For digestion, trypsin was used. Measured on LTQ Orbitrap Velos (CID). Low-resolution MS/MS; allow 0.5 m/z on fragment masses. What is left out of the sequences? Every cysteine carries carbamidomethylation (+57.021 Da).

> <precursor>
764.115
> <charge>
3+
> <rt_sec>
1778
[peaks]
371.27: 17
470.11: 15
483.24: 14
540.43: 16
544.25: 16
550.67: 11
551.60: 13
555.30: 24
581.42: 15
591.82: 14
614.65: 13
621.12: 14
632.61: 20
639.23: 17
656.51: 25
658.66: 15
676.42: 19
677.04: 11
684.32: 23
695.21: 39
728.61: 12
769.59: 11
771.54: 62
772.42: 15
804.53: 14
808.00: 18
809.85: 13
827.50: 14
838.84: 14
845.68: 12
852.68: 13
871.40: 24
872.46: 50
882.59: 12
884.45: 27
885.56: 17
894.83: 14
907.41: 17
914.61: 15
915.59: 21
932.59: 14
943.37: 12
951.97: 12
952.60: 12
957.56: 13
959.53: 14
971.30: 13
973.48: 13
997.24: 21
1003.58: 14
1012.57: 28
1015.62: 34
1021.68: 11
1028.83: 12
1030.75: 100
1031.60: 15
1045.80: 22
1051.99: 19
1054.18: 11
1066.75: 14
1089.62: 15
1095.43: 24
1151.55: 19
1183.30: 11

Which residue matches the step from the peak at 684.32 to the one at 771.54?
The spacing comes out at 87.22. That corresponds to serine (S), residue mass 87.03.

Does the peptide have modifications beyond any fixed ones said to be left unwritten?
Yes. To be listed: a heavy SILAC label on R6 and a heavy SILAC label on R19.

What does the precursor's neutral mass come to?
In daltons, 2289.323, from (m/z − 1.00728) × 3.

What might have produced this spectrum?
{"LFTTVR[Label:13C(6)15N(4)]PLIQVQLSEEQIR[Label:13C(6)15N(4)]": "99%"}

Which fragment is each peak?
m/z 555.30: y4
m/z 677.04: y11(2+)
m/z 684.32: y5
m/z 695.21: b12-H2O(2+)
m/z 771.54: y6
m/z 772.42: y6+i
m/z 884.45: y7
m/z 885.56: y7+i
m/z 914.61: y15(2+)
m/z 997.24: b17(2+)
m/z 1012.57: y8
m/z 1015.62: y17(2+)

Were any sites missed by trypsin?
Zero.

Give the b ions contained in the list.
b17.